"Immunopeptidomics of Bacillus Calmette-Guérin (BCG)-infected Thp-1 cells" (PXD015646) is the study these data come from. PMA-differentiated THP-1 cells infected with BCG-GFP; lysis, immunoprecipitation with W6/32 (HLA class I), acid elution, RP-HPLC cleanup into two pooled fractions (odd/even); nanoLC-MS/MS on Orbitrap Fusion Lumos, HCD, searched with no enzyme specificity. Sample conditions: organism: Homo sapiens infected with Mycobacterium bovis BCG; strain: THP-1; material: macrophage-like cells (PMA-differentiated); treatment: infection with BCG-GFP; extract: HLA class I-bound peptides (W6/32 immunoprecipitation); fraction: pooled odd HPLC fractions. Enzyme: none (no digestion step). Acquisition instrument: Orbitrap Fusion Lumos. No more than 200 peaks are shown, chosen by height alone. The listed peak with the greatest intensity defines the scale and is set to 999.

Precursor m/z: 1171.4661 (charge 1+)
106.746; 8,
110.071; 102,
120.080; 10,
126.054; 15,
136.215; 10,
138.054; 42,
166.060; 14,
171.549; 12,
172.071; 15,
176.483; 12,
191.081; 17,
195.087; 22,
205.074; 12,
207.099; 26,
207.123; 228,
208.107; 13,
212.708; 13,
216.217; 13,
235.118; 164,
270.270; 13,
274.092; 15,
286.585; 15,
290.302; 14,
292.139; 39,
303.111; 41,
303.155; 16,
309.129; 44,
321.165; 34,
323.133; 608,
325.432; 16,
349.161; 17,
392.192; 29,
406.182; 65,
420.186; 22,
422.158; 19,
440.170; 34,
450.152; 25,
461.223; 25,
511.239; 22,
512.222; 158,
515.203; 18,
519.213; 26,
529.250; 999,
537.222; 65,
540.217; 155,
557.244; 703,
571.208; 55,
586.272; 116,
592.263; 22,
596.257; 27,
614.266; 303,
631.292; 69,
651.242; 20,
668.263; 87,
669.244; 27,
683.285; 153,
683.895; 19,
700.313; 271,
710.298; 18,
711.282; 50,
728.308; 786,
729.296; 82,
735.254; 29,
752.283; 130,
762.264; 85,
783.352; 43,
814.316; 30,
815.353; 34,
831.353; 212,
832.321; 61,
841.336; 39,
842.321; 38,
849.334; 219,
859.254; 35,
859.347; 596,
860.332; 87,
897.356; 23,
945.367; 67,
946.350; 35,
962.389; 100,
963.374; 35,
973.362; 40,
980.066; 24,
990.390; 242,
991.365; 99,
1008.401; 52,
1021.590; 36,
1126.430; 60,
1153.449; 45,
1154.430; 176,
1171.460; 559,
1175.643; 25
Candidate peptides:
1. (pyro)-QPNPHGNMMY (confident, 99%)
Theoretical neutral mass: 1170.4586 Da
Precursor mass error: +0.1 ppm
Matched intensity: 80%
Backbone bonds with an ion: 8 of 9
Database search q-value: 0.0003
From protein: Histone acetyltransferase KAT6A (KAT6A, Q92794)
Location: 1969-1978
Observed mass: 1170.459 Da
Fragment matches: 110.071 (imm(H)); 172.071 (int GN); 195.087 (int HG); 207.123 (int PH-28); 235.118 (int PH); 292.139 (int PHG); 303.111 (int GNM); 309.129 (int HGN); 323.133 (b3); 349.161 (int NPH); 392.192 (a4); 406.182 (int NPHG); 420.186 (b4); 440.170 (int HGNM); 529.250 (a5); 537.222 (int PHGNM); 540.217 (b5-17); 557.244 (b5); 586.272 (a6); 596.257 (b6-18); 614.266 (b6); 668.263 (int PHGNMM); 700.313 (a7); 710.298 (b7-18); 711.282 (b7-17); 728.308 (b7); 735.254 (y6-17); 752.283 (y6); 831.353 (a8); 841.336 (b8-18); 842.321 (b8-17); 849.334 (y7); 859.347 (b8); 946.350 (y8-17); 962.389 (a9); 963.374 (y8); 973.362 (b9-17); 990.390 (b9); 1153.449 (p-18); 1154.430 (p-17); 1171.460 (p)